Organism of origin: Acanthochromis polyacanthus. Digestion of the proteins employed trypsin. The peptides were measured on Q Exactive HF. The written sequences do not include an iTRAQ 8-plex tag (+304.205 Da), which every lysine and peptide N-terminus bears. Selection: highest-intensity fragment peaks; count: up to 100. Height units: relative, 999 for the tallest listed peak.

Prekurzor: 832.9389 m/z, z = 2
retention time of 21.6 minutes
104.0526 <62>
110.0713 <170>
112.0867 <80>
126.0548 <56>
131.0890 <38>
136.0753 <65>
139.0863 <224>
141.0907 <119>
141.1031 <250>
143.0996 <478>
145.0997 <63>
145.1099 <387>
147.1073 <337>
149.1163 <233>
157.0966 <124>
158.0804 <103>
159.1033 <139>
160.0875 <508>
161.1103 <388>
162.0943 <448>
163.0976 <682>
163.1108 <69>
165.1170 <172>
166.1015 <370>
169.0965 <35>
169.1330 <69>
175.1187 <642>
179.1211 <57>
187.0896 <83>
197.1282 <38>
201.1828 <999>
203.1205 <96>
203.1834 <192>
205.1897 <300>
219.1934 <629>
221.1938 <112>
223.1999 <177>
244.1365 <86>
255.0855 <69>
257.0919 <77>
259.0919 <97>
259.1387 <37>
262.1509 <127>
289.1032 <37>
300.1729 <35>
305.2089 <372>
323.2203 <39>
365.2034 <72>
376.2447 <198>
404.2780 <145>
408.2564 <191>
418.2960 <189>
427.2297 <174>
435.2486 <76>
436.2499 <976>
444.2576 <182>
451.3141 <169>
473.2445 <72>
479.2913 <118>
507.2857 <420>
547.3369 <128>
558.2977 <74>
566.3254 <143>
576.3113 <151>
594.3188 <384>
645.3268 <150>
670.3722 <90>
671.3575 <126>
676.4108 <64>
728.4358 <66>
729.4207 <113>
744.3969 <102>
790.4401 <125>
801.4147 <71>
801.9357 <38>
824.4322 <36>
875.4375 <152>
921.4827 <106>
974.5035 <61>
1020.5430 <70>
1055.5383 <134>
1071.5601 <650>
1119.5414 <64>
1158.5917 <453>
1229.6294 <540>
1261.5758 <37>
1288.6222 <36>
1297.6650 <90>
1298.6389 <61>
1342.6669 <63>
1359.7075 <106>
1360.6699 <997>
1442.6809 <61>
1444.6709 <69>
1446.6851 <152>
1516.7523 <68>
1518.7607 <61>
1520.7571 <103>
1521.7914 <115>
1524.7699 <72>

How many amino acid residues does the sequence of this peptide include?
Number of residues: 13.

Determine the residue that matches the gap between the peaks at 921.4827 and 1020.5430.
The peaks are 99.0603 apart, matching valine (V) with residue mass 99.0684.

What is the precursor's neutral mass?
Neutral mass: 1663.863 Da; formula: (m/z − 1.00728) × 2.

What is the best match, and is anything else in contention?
{"MASPVMVSNPATR": "secure"}

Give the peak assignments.
b1 at 436.2499; y10 at 1071.5601; y1 at 175.1187; y12 at 1229.6294; y11 at 1158.5917; b2 at 507.2857; b3 at 594.3188; cleaved tag at 305.2089; a1 at 408.2564; y4 at 444.2576; y4-NH3 at 427.2297; y8 at 875.4375; b3-H2O at 576.3113; y6 at 645.3268; a3 at 566.3254; b5 at 790.4401; a2 at 479.2913; b6 at 921.4827; y7 at 744.3969; Imm-R-NH3 at 112.0867; y5 at 558.2977; b7 at 1020.5430; Imm-M at 104.0526; y9 at 974.5035; y2-NH3 at 259.1387; parent-NH3++ at 824.4322

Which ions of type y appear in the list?
y1, y4, y5, y6, y7, y8, y9, y10, y11 and y12.